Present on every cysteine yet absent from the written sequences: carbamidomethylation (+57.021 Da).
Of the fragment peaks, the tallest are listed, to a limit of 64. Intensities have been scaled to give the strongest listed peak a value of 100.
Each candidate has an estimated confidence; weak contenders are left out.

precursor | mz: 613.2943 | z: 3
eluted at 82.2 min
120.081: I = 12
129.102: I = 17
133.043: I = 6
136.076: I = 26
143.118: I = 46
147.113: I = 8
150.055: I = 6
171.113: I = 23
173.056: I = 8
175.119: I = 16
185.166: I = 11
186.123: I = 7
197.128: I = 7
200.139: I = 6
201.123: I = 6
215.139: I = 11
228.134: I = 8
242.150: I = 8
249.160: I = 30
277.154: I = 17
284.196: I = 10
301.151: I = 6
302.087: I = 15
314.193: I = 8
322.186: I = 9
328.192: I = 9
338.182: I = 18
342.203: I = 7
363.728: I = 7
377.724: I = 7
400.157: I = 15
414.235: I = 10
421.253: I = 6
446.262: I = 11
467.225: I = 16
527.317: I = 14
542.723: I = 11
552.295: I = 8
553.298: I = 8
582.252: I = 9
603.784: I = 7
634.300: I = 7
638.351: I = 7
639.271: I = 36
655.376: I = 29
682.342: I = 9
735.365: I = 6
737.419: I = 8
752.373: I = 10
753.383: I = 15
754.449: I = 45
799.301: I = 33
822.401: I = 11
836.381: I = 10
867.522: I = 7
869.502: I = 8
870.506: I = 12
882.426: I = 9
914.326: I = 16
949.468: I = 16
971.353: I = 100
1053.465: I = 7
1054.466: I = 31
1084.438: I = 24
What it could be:
- GKDLLQVIGDCGDEYR	99%
PTMs: only the fixed ones | Chemical formula: C77H124N22O28S | Calculated mass: 1836.8676 Da | Error: -3.6 ppm | Bonds covered: 14 of 15
Assignments:
imm. C(cam)	133.043
imm. Y	136.076
internal-GD	173.056
y1	175.119
b2	186.123
internal-LQ	242.150
b3	301.151
b6^2	328.192
y2	338.182
internal-DLL	342.203
b7^2	377.724
y6^2	400.157
b4	414.235
y3	467.225
b5	527.317
y9^2	542.723
y4	582.252
b6-NH3	638.351
y5	639.271
b6	655.376
b7-NH3	737.419
b7	754.449
y6	799.301
b8	867.522
y15-NH3^2	882.426
y7	914.326
y8	971.353
y9	1084.438
Probable second peptide in the scan: GLGDEAEMVFR (2+, m/z 612.29): b2 171.113, b3 228.134, y2 322.186, y3 421.253, y4 552.295, y6 752.373, y9 1053.465

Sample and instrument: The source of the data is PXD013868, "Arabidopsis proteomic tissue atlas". Origin (species): Arabidopsis thaliana. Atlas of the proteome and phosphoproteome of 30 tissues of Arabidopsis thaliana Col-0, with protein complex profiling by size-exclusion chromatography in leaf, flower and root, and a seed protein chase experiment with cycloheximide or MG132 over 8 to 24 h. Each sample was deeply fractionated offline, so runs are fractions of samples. Recorded for this sample: strain: Columbia-0; genotype: wild type. The peptides result from digestion with trypsin. The instrument was Q Exactive HF, and the fragmentation method was HCD.